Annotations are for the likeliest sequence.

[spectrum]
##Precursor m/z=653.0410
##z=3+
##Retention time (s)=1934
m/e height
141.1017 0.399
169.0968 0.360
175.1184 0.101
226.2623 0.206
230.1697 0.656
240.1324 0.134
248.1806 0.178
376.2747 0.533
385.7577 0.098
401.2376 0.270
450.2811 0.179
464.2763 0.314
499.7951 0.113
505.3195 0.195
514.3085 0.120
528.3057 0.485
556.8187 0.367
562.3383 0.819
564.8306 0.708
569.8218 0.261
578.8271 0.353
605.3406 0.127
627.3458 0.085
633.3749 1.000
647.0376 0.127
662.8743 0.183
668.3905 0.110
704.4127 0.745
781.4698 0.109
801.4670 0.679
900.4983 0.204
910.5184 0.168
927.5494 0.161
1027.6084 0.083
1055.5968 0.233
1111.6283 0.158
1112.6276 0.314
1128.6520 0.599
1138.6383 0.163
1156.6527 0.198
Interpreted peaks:
141.1017  internal-PA-CO
169.0968  internal-PA
230.1697  intact tag
240.1324  internal-PAA
376.2747  y1
401.2376  y6^2+
464.2763  b6^2+
499.7951  b7^2+
505.3195  y2
528.3057  b8^2+
562.3383  y3
569.8218  b9-H2O^2+
578.8271  b9^2+
633.3749  y4
647.0376  prec-H2O^3+
662.8743  b11^2+
668.3905  b4-NH3
704.4127  y5
781.4698  b5-NH3
801.4670  y6
910.5184  b6-NH3
927.5494  b6
1027.6084  a8
1055.5968  b8
1128.6520  a9
1138.6383  b9-H2O
1156.6527  b9
Ranked matches: {"(tmt)-LREGLEAGTPAAGEK(tmt)": "99%"}
Mods: a TMT 6/10/11-plex tag on the N-terminus and a TMT 6/10/11-plex tag on K15 | Calculated mass: 1956.1046 Da | Error: -1.7 ppm | Bond coverage: 9 of 14 | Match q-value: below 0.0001 | Organism: Homo sapiens | Residues the ladder does not order: L1-E6

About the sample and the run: Sample organism: Homo sapiens. Sample details: strain: SaOS-2; material: osteosarcoma cells; tmt mix: MST4 overexpression and empty vector control, three replicates each. Enzymatic digestion was performed using trypsin. Instrument: Orbitrap Fusion (fragmentation by HCD).